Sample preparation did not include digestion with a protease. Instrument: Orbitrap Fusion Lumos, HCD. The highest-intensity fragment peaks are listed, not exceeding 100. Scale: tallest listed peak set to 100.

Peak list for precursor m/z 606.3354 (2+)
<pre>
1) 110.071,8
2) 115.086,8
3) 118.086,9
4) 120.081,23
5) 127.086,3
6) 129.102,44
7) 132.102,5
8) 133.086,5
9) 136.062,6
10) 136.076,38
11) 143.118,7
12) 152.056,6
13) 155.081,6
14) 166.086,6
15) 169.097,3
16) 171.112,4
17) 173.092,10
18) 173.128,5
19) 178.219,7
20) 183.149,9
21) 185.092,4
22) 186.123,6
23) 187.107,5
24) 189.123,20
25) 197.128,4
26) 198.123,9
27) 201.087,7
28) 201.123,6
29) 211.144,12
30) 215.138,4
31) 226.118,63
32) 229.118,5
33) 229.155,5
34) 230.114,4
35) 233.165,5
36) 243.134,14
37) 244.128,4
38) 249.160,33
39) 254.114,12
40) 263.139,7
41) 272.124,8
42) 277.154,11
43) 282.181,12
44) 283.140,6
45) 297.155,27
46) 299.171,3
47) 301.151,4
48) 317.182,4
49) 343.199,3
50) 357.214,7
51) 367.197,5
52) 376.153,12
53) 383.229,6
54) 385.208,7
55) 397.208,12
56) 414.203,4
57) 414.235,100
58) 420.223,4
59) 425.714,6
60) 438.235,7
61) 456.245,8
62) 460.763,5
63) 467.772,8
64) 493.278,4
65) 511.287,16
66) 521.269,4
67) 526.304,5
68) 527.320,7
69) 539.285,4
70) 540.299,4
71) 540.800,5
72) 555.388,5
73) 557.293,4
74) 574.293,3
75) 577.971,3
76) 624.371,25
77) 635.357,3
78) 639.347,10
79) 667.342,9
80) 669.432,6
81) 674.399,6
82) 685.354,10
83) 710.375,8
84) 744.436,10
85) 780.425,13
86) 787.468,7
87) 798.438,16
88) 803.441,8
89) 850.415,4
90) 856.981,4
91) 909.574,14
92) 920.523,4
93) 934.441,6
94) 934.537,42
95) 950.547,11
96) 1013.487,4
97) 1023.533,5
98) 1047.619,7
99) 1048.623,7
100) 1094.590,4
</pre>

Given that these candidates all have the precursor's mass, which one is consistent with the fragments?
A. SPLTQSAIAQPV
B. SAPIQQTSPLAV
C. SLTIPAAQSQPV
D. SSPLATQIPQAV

(D)

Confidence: confident, 99%
Ions assigned:
mz,ion
118.086,y1
171.112,y2-H2O
189.123,y2
244.128,a3
254.114,b3-H2O
272.124,b3
282.181,int. PLA
283.140,int. ATQ-H2O
297.155,int. PQA
299.171,y3-H2O
301.151,int. ATQ
317.182,y3
343.199,int. TQI
357.214,a4
367.197,b4-H2O
383.229,int. PLAT
385.208,b4
397.208,y4-NH3
414.235,y4
438.235,b5-H2O
456.245,b5
511.287,int. PLATQ
527.320,y5
539.285,b6-H2O
557.293,b6
624.371,int. PLATQI
667.342,b7-H2O
685.354,b7
780.425,b8-H2O
798.438,b8
1094.590,b11